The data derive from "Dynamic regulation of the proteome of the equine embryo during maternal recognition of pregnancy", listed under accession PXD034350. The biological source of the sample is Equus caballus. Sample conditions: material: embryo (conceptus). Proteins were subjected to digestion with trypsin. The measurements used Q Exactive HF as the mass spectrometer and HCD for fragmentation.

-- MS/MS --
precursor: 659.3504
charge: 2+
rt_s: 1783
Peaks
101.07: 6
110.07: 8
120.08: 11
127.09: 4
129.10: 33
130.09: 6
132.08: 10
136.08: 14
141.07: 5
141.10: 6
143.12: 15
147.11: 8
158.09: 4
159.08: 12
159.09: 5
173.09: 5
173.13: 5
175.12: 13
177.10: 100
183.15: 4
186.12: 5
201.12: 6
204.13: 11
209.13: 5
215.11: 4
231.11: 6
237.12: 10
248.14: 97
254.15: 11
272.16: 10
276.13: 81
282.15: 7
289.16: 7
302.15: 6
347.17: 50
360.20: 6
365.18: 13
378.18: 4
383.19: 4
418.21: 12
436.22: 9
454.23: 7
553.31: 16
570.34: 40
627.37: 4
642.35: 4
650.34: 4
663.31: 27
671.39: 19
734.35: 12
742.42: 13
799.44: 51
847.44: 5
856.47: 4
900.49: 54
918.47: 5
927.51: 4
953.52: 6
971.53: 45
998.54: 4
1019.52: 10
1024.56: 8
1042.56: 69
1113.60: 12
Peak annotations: 175.12 [y1 +R], 347.17 [y3 +DG], 418.21 [y4 +A], 799.44 [b6], 900.49 [b7 +T], 971.53 [b8 +A], 158.09 [y1-NH3], 215.11 [y2-NH3], 953.52 [b8-H2O], 650.34 [parent-H2O²⁺], 101.07 [imm(Q)]
Candidates, best first:
1) KQVE[Carbamidomethyl]TRTADGR (less likely, 15%)
2) PLKDVTIADC[Carbamidomethyl]GK as its M+1 isotope (less likely, 15%)